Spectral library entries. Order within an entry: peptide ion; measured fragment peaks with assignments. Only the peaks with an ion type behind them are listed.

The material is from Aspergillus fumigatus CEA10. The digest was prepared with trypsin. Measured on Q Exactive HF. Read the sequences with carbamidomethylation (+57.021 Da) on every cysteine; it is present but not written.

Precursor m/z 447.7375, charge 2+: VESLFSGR
120.0810 465 (imm. F)
158.0927 152 (y1-NH3+)
175.1191 318 (y1+)
199.0727 63 (internal ES-H2O)
201.1235 825 (a2+)
207.1135 179 (internal FS-CO)
215.1150 44 (y2-NH3+)
217.0818 52 (internal ES)
229.1184 376 (b2+)
232.1407 83 (y2+)
235.1073 76 (internal FS)
298.1406 110 (b3-H2O+)
302.1462 122 (y3-NH3+)
316.1516 80 (b3+)
319.1732 218 (y3+)
466.2419 424 (y4+)
579.3258 146 (y5+)
648.3471 47 (y6-H2O+)
666.3568 1000 (y6+)
795.3985 275 (y7+)
Confidence: 99%

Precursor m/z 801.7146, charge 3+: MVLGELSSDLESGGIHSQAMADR
171.1126 152 (internal LG)
175.1189 265 (y1+)
187.0709 142 (internal GE)
201.1244 103 (internal LS)
203.1212 1000 (a2+)
231.1170 449 (b2+)
243.1344 67 (internal EL)
290.0963 72 (internal SSD)
300.1558 297 (internal LGE)
361.1831 101 (y3+)
492.2215 110 (y4+)
530.2717 65 (b5+)
563.2528 63 (y5+)
691.3243 72 (y6+)
778.3491 262 (y7+)
915.4060 251 (y8+)
1085.5161 63 (y10+)
1142.5426 103 (y11+)
1229.5757 168 (y12+)
1358.6211 87 (y13+)
Confidence: 99%

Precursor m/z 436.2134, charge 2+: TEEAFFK
120.0811 659 (imm. F)
129.1022 453 (y1-H2O+)
130.0872 155 (y1-NH3+)
147.1129 441 (y1+)
201.0873 166 (internal EA)
203.1027 1000 (a2+)
213.0899 130 (b2-H2O+)
231.0971 184 (b2+)
294.1808 773 (y2+)
348.1544 194 (internal EAF)
441.2481 194 (y3+)
512.2915 214 (y4+)
623.3134 136 (y5-H2O+)
641.3313 281 (y5+)
Confidence: 99%

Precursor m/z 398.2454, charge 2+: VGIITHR
129.1022 790 (a2+)
143.1179 273 (internal GI-CO)
157.0973 146 (b2+)
158.0920 133 (y1-NH3+)
171.1129 103 (internal GI)
175.1190 897 (y1+)
239.1140 129 (internal TH)
270.1813 134 (b3+)
295.1513 171 (y2-NH3+)
312.1776 193 (y2+)
396.1967 82 (y3-NH3+)
413.2239 973 (y3+)
526.3100 1000 (y4+)
639.3922 241 (y5+)
696.4138 781 (y6+)
Confidence: 99%